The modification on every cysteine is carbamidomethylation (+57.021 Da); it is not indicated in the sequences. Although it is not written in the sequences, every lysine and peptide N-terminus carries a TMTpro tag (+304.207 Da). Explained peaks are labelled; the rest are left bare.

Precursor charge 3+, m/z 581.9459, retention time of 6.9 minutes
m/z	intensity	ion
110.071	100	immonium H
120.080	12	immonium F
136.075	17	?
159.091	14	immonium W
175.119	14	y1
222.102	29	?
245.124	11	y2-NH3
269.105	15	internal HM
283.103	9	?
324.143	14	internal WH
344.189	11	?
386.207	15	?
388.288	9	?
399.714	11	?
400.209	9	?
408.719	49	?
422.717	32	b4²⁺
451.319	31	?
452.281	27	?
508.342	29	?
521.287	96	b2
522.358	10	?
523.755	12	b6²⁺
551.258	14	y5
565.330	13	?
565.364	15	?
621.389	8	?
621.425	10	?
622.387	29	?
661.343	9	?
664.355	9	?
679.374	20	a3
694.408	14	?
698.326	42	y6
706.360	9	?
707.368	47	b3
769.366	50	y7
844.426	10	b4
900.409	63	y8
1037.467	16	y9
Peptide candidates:
1. TDWHMAFTGMSR: 99%
Modified residues: only the fixed ones | Calculated monoisotopic mass: 1742.8193 Da | Share of listed intensity explained: 61% | Protein: Protein PRRC1 (PRRC1, Q96M27) | Neutral mass: 1742.816 Da | Residues whose order the peaks leave open: T1-D2, T8-S11

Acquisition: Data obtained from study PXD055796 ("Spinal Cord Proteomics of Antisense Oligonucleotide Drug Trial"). Origin (species): Homo sapiens. Conditions of this sample: run type: fraction series; material: spinal cord tissue; extract: high-pH reversed-phase peptide fraction; fraction: 06. The enzyme used for digestion was trypsin. The instrument was Orbitrap Astral, and the fragmentation method was HCD.